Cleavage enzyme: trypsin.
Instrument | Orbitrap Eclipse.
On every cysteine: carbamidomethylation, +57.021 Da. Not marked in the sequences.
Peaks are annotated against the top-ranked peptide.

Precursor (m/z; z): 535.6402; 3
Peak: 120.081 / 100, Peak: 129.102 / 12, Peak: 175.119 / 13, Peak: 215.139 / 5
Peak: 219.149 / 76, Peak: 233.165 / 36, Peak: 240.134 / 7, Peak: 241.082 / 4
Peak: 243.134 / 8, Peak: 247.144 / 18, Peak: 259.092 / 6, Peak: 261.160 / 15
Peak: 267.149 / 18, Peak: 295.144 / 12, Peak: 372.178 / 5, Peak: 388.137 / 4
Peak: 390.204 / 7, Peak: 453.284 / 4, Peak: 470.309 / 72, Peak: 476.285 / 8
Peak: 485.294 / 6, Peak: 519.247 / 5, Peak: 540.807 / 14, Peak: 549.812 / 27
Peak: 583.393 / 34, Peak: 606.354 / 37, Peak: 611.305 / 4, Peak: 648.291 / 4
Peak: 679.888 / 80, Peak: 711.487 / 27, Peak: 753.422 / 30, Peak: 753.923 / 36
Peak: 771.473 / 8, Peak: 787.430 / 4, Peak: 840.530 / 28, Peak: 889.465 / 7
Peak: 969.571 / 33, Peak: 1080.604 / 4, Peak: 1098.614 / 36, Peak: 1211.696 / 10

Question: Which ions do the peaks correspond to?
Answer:
175.12: y1
470.31: y4
583.39: y5
711.49: y6
840.53: y7
969.57: y8
485.29: y8^2+
1098.61: y9
549.81: y9^2+
1211.70: y10
606.35: y10^2+
679.89: y11^2+
753.42: y12^2+
247.14: b2
453.28: y4-NH3
476.29: y8-H2O^2+
1080.60: y9-H2O
540.81: y9-H2O^2+
219.15: a2
215.14: int LE-CO
233.17: int FL-CO
241.08: int EE-H2O
243.13: int LE
259.09: int EE
261.16: int FL
267.15: int FF-CO
295.14: int FF
372.18: int LEE
388.14: int EEE
390.20: int FLE
519.25: int FLEE
120.08: imm. F
753.92: y12^2+ iso1

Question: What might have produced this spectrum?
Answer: VFFLEEEKLPVVR
Conf.: secure, 99%

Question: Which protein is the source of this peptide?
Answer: 16S rRNA processing protein RimM (KIW84_071706, A0A9D4ZU32, Pisum sativum), residues 555 to 567.

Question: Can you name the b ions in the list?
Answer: b2.